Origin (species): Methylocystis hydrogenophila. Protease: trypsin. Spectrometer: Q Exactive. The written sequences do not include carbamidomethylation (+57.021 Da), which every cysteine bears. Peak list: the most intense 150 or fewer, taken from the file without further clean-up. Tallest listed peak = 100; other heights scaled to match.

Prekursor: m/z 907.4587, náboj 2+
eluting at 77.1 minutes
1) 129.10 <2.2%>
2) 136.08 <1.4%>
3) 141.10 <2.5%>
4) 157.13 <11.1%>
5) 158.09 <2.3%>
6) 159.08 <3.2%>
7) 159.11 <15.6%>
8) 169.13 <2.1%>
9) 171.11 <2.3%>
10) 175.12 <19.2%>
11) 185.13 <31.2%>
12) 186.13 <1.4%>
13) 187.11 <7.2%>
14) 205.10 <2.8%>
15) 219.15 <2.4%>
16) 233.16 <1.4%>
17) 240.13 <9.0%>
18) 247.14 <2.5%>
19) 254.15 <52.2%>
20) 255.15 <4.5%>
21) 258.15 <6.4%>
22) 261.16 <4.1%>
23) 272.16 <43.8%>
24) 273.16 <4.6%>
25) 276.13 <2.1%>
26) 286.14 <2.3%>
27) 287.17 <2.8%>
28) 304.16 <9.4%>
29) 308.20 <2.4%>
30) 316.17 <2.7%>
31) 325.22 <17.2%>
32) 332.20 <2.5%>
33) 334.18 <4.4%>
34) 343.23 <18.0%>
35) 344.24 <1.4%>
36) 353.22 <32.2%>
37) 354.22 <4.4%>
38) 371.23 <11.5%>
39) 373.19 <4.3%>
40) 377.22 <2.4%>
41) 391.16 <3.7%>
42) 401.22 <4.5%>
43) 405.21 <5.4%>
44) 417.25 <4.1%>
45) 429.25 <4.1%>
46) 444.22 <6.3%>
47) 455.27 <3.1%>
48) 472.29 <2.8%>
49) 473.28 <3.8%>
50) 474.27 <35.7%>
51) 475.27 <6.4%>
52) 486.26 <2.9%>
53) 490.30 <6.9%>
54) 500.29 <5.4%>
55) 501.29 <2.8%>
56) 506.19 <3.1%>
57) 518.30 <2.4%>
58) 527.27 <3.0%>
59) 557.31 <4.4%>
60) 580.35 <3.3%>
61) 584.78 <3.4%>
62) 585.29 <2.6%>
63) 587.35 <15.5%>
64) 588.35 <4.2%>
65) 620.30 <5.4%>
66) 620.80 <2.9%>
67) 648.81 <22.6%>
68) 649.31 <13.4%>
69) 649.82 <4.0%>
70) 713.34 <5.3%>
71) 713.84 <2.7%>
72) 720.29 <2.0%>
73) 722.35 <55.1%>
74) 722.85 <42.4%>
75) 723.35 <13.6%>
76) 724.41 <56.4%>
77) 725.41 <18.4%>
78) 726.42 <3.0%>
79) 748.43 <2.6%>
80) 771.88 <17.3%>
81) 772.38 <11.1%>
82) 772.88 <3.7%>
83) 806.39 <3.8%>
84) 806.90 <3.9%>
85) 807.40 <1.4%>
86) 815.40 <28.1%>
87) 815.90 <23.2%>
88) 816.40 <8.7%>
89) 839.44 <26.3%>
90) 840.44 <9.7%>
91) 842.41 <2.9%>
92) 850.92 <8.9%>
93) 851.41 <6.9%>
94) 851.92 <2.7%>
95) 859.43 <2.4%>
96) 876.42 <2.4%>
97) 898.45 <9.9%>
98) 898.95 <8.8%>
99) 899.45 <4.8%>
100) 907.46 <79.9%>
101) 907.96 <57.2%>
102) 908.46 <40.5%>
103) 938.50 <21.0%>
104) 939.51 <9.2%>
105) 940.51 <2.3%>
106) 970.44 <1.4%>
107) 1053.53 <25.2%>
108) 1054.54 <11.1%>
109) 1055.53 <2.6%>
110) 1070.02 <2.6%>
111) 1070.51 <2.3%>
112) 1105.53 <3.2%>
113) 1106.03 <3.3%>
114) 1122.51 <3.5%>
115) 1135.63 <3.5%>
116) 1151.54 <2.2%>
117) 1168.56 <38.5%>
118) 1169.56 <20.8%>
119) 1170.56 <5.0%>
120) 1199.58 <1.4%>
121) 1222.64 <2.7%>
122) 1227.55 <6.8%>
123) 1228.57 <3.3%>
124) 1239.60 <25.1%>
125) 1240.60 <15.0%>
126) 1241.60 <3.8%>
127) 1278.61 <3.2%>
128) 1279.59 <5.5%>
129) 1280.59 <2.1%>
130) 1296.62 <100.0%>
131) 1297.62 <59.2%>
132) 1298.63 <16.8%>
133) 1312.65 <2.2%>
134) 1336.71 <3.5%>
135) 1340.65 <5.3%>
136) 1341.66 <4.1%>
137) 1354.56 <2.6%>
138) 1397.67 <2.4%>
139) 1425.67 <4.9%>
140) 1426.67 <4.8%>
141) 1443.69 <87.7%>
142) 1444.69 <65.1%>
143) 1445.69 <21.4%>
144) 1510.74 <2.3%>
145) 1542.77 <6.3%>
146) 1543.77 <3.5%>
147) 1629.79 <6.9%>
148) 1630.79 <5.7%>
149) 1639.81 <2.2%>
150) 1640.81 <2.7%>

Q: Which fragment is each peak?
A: 175.12 = y(1) +R; 304.16 = y(2) +E; 417.25 = y(3) +L; 474.27 = y(4) +G; 587.35 = y(5) +L; 724.41 = y(6) +H; 839.44 = y(7) +D; 938.50 = y(8) +V; 1053.53 = y(9) +D; 527.27 = y(9)(2+); 1168.56 = y(10) +D; 584.78 = y(10)(2+); 1239.60 = y(11) +A; 620.30 = y(11)(2+); 1296.62 = y(12) +G; 648.81 = y(12)(2+); 1443.69 = y(13) +F; 722.35 = y(13)(2+); 1542.77 = y(14) +V; 771.88 = y(14)(2+); 1629.79 = y(15) +S; 815.40 = y(15)(2+); 850.92 = y(16)(2+) +A; 185.13 = b(2) +LA; 272.16 = b(3) +S; 371.23 = b(4) +V; 518.30 = b(5) +F; 876.42 = b(9); 1227.55 = b(12) +VDH; 1340.65 = b(13) +L; 1397.67 = b(14) +G; 1510.74 = b(15) +L; 1639.81 = b(16) +E; 158.09 = y(1)-NH3; 1151.54 = y(10)-NH3; 1278.61 = y(12)-H2O; 1279.59 = y(12)-NH3; 1425.67 = y(13)-H2O; 713.34 = y(13)-H2O(2+); 806.39 = y(15)-H2O(2+); 254.15 = b(3)-H2O; 353.22 = b(4)-H2O; 500.29 = b(5)-H2O; 557.31 = b(6)-H2O; 157.13 = a(2); 343.23 = a(4); 490.30 = a(5); 1312.65 = a(13); 898.45 = precursor-H2O(2+); 907.46 = precursor(2+); 159.08 = internal AS; 159.11 = internal SV-CO; 171.11 = internal LG; 187.11 = internal SV; 205.10 = internal FG; 219.15 = internal VF-CO; 240.13 = internal ASV-H2O; 247.14 = internal VF; 258.15 = internal ASV; 276.13 = internal FGA; 316.17 = internal SVF-H2O; 334.18 = internal SVF; 391.16 = internal FGAD; 405.21 = internal ASVF; 186.13 = b(2) iso1; 255.15 = b(3)-H2O iso1; 273.16 = b(3) iso1; 344.24 = a(4) iso1; 354.22 = b(4)-H2O iso1; 475.27 = y(4) iso1; 501.29 = b(5)-H2O iso1; 585.29 = y(10)(2+) iso1; 588.35 = y(5) iso1; 620.80 = y(11)(2+) iso1; 649.31 = y(12)(2+) iso1; 649.82 = y(12)(2+) iso2; 713.84 = y(13)-H2O(2+) iso1; 722.85 = y(13)(2+) iso1; 723.35 = y(13)(2+) iso2; 725.41 = y(6) iso1; 726.42 = y(6) iso2; 772.38 = y(14)(2+) iso1; 772.88 = y(14)(2+) iso2; 815.90 = y(15)(2+) iso1; 816.40 = y(15)(2+) iso2; 840.44 = y(7) iso1; 851.41 = y(16)(2+) iso1; 851.92 = y(16)(2+) iso2; 898.95 = precursor-H2O(2+) iso1; 899.45 = precursor-H2O(2+) iso2; 907.96 = precursor(2+) iso1; 908.46 = precursor(2+) iso2; 939.51 = y(8) iso1; 940.51 = y(8) iso2; 1054.54 = y(9) iso1; 1169.56 = y(10) iso1; 1170.56 = y(10) iso2; 1228.57 = b(12) iso1; 1240.60 = y(11) iso1; 1241.60 = y(11) iso2; 1280.59 = y(12)-NH3 iso1; 1297.62 = y(12) iso1; 1298.63 = y(12) iso2; 1341.66 = b(13) iso1; 1426.67 = y(13)-H2O iso1; 1444.69 = y(13) iso1; 1445.69 = y(13) iso2; 1543.77 = y(14) iso1; 1630.79 = y(15) iso1; 1640.81 = b(16) iso1

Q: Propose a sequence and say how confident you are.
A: LASVFGADDVDHLGLER
Reliability: very high
Could also be: none

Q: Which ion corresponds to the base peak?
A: What appears at m/z 1296.62 is y(12), namely the last 12 residues (GADDVDHLGLER), charge 1+.

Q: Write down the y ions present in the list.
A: y1, y2, y3, y4, y5, y6, y7, y8, y9, y10, y11, y12, y13, y14, y15 and y16.

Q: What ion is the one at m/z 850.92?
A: m/z 850.92 is identified as y(16)(2+), representing the last 16 residues (ASVFGADDVDHLGLER), charge 2+.

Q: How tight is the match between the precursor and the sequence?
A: The m/z calculates to 907.4576, so the error is +1.2 ppm.